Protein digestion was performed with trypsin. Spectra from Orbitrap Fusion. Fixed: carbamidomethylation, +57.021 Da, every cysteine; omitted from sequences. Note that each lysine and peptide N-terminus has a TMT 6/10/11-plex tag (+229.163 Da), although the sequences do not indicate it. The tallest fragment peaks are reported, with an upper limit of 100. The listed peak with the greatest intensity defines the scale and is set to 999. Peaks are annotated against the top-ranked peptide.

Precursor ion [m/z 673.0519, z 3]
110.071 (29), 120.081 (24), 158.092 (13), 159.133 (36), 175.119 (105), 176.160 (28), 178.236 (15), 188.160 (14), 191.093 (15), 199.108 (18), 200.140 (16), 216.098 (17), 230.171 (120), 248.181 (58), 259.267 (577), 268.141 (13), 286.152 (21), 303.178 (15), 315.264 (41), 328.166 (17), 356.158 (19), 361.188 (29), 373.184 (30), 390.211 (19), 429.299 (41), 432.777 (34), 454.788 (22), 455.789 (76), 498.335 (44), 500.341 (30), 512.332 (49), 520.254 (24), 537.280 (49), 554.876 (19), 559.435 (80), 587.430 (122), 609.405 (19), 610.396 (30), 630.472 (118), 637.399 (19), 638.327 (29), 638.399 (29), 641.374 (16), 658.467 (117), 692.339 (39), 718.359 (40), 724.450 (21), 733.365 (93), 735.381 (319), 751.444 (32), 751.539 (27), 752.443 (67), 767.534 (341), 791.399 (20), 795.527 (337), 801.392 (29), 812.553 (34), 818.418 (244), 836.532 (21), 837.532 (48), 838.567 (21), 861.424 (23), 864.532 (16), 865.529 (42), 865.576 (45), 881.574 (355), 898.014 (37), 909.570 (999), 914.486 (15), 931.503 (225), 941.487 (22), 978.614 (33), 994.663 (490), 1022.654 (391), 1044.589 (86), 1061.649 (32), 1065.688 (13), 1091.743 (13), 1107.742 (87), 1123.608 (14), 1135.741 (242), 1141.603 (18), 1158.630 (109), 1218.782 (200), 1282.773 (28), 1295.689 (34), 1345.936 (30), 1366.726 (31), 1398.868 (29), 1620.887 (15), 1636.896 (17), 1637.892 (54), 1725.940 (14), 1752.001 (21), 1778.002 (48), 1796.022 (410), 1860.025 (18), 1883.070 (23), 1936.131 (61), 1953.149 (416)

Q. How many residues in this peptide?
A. The peptide is 13 residues long.

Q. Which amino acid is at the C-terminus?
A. Arginine, i.e. R.

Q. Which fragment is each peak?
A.
ion	m/z
y1	175.119
y2	303.178
y3	390.211
y4	537.280
y5	638.327
y6	735.381
b1	587.430
b2	658.467
b3	795.527
b4	909.570
b5	1022.654
b6	1135.741
b7	1282.773
y1-NH3	158.092
y2-NH3	286.152
y3-NH3	373.184
y4-NH3	520.254
y6-NH3	718.359
y7-CH4SO	818.418
y8-CH4SO	931.503
y9-CH4SO	1044.589
y10-CH4SO	1158.630
y11-CH4SO	1295.689
y12-CH4SO	1366.726
b7-CH4SO	1218.782
a1	559.435
a2	630.472
a3	767.534
a4	881.574
a5	994.663
a6	1107.742
immonium H	110.071
immonium F	120.081
intact tag	230.171

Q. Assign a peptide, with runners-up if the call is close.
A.
  KAHNILM(+15.99)PTFSQR [99%]